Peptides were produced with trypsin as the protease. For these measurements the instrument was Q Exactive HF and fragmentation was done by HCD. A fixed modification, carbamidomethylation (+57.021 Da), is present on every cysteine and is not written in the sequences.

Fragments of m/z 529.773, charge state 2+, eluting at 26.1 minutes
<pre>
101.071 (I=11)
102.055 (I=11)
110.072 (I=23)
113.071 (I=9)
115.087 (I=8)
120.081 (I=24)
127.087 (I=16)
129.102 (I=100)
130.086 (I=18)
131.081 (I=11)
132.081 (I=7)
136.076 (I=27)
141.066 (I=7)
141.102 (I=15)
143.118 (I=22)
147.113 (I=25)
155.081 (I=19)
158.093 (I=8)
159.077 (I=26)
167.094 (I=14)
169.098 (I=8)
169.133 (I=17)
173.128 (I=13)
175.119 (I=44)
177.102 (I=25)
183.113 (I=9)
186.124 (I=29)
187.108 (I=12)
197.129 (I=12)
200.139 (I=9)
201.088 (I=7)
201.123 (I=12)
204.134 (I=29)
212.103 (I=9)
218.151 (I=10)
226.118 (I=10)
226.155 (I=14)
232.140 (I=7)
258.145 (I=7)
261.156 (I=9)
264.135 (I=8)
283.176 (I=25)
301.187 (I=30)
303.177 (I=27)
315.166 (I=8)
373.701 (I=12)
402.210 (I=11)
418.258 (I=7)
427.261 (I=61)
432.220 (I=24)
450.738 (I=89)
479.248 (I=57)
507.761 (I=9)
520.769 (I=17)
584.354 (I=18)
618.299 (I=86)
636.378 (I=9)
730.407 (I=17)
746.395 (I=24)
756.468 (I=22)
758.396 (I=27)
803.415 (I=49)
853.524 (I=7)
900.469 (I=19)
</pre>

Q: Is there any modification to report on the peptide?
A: No modification to report.

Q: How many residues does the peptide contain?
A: 10 residues long.

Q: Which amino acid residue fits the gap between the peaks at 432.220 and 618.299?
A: Gap: 186.079 | Match: tryptophan (W) | Residue mass: 186.079

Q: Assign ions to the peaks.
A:
| m/z | ion |
|---|---|
| 450.738 | y8^2 |
| 618.299 | y5 |
| 479.248 | y9^2 |
| 803.415 | y7 |
| 175.119 | y1 |
| 303.177 | y3 |
| 159.077 | b2 |
| 283.176 | int PGK |
| 432.220 | y4 |
| 746.395 | y6 |
| 900.469 | y8 |
| 520.769 | precursor-H2O^2 |
| 373.701 | y6^2 |
| 131.081 | a2 |
| 102.055 | E immonium |
| 402.210 | y7^2 |
| 212.103 | int GPG |
| 158.093 | y1-NH3 |
| 141.066 | b2-H2O |

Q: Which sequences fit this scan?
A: TGPGKWEGAR, probability 0.99

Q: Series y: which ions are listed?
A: y1, y3, y4, y5, y6, y7, y8 and y9.

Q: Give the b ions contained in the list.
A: b2.

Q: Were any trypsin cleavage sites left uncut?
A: Yes: after K5 (1 in all).